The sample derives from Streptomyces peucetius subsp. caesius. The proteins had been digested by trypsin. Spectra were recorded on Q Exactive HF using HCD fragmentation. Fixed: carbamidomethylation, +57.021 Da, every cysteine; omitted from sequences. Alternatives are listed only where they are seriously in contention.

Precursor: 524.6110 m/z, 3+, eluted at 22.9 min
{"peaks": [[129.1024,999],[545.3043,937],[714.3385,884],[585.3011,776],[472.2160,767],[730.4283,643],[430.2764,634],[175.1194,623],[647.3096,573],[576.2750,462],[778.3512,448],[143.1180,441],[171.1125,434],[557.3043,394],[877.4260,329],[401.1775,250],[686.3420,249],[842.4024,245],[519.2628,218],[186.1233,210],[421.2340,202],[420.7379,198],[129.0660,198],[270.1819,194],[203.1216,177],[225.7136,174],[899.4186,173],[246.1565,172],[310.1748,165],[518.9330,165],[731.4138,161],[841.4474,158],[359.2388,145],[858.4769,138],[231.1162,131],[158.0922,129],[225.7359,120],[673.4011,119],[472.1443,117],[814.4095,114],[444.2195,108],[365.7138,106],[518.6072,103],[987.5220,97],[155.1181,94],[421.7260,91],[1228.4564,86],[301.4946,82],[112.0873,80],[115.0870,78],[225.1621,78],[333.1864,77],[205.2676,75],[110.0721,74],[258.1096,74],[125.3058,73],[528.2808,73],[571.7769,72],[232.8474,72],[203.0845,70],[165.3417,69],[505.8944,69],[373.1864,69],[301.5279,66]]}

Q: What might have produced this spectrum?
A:
- RDEAIEQGKDAIAR (0.99)

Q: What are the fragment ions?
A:
112.0873,R-NH3 immonium
158.0922,y1-NH3
175.1194,y1
186.1233,int. GK
246.1565,y2
258.1096,int. EQ
359.2388,y3
365.7138,y7(2+)
373.1864,a3
401.1775,b3
420.7379,y8-H2O(2+)
421.2340,y8-NH3(2+)
430.2764,y4
444.2195,a4
472.2160,b4
518.6072,parent-H2O(3+)
518.9330,parent-NH3(3+)
519.2628,parent-NH3(3+) iso1
528.2808,y5-NH3
545.3043,y5
557.3043,a5
571.7769,b10(2+)
585.3011,b5
673.4011,y6
686.3420,a6
714.3385,b6
730.4283,y7
814.4095,a7
841.4474,y8-NH3
842.4024,b7
858.4769,y8
899.4186,b8
987.5220,y9
Probable co-eluting peptide: AVVMAGGEGTR, charge 2, m/z 524.27; its peaks: b2 171.1125, b3 270.1819, y3 333.1864, y6 576.2750, y7 647.3096, y8 778.3512, y9 877.4260